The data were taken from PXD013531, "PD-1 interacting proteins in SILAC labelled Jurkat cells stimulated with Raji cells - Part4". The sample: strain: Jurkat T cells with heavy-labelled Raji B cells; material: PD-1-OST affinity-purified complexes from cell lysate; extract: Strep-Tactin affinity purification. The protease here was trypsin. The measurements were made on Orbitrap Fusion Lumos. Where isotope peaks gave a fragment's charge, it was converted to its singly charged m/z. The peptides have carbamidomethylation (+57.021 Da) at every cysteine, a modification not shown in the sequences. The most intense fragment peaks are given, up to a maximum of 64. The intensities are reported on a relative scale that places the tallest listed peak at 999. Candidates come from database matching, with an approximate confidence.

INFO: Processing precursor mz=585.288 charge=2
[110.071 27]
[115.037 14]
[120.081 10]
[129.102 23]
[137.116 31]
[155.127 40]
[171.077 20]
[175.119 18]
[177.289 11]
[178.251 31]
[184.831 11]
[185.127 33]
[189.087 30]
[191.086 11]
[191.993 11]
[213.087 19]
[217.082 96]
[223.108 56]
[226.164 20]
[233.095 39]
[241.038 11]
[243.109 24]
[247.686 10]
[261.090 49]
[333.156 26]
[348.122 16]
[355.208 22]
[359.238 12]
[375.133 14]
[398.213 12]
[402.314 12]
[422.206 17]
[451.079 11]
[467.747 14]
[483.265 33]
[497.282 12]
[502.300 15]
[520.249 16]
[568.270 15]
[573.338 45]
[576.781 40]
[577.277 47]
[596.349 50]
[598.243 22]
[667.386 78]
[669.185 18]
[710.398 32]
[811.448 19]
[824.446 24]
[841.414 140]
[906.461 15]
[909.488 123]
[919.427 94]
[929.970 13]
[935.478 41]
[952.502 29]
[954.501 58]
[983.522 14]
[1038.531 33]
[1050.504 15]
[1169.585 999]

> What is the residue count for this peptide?
It contains 10 residues.

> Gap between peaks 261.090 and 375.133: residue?
Taking the difference yields 114.043, in agreement with asparagine (N), residue mass 114.043.

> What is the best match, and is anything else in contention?
MENQALQEAK[+8.0142]
Confidence: 99%

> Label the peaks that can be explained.
137.116 is y1-H2O | 155.127 is y1 | 226.164 is y2 | 233.095 is a2 | 261.090 is b2 | 355.208 is y3 | 375.133 is b3 | 483.265 is y4 | 576.781 is parent-NH3²⁺ | 596.349 is y5 | 667.386 is y6 | 909.488 is y8 | 1038.531 is y9

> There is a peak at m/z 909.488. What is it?
The identity of the m/z 909.488 peak is y8: the last 8 residues (NQALQEAK), charge 1+.

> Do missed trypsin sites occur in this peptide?
Missed sites: 0.

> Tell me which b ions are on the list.
b2 and b3.

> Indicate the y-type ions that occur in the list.
y1, y2, y3, y4, y5, y6, y8 and y9.